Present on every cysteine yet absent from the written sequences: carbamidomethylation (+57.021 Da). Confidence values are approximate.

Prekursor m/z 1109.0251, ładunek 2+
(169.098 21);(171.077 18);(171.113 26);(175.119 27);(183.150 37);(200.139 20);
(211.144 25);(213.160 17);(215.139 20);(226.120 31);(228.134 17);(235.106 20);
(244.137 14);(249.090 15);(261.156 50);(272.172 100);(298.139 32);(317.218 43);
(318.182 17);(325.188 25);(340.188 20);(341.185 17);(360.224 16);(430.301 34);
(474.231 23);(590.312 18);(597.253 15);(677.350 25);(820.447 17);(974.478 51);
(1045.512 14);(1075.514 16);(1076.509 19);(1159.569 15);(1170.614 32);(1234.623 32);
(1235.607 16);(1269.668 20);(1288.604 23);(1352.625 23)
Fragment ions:
* 317.218 = y3
* 430.301 = y4
* 820.447 = y8
* 1234.623 = y12
* 215.139 = b2
* 1159.569 = y11-H2O
* 1170.614 = y12-CH4SO
* 341.185 = b4-H2O
Best hit: LTGSYNTM(ox)VGNNEGSM(ox)VLGLK, 90%
Modifications: oxidation on M8 and oxidation on M16 | Formula: C92H153N25O34S2 | Calculated monoisotopic mass: 2216.0453 Da | Precursor mass error: -4.4 ppm | Explained intensity: 21% | Cleavages seen: 5 of 20 | Protein match: POTRA domain-containing protein (SAMM50, A0ABI7YEQ9) | Protein's organism: Felis catus | Neutral mass: 2216.036 Da

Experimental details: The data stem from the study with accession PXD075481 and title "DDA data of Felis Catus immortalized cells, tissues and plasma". The sample derives from Felis catus. Recorded for this sample: material: brain tissue; health: healthy. The enzyme used for digestion was trypsin. Instrument used: Q Exactive HF. Fragmentation used: HCD.